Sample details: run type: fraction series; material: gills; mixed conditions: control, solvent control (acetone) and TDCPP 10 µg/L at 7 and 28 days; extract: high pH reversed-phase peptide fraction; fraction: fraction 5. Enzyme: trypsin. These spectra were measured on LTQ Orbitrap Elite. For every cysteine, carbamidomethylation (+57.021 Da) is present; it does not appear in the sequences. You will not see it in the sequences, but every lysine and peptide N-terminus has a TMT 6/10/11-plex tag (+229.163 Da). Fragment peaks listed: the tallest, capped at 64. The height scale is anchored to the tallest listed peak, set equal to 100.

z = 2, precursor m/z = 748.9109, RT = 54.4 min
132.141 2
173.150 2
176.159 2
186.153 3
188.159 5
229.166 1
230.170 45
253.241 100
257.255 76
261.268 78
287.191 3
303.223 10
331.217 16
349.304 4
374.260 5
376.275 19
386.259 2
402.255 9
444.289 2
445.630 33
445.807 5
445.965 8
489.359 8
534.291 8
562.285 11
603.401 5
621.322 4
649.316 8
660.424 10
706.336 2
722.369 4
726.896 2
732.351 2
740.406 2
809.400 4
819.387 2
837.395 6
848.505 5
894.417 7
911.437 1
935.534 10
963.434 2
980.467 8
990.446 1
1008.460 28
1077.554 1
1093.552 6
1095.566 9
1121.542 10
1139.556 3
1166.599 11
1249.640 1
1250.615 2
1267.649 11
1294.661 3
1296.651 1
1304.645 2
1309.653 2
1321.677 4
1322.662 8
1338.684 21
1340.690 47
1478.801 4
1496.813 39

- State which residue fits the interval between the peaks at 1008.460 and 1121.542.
  The two peaks differ by 113.082; this matches leucine or isoleucine (L/I), residue mass 113.084.

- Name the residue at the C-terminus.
  Lysine, K.

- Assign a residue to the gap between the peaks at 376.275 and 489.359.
  Gap of 113.084 observed, consistent with residue mass 113.084 for leucine or isoleucine (L/I).

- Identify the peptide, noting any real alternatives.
  #1 TACSTSGNIK	99%

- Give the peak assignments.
  tag ion 230.170; a1 303.223; b1 331.217; a2 374.260; y1 376.275; b2 402.255; y2 489.359; a3 534.291; b3 562.285; y3 603.401; a4 621.322; b4 649.316; y4 660.424; b5-H2O 732.351; a6 809.400; b6-H2O 819.387; b6 837.395; y6 848.505; b7 894.417; y7 935.534; a8 980.467; b8-H2O 990.446; b8 1008.460; y8-H2O 1077.554; a9 1093.552; y8 1095.566; b9 1121.542; y9 1166.599; precursor 1496.813

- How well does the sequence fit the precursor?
  The error is +0.1 ppm, given a calculated m/z of 748.9108.

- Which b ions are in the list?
  b1, b2, b3, b4, b6, b7, b8 and b9.

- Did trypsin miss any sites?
  No site was missed.

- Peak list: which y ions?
  y1, y2, y3, y4, y6, y7, y8 and y9.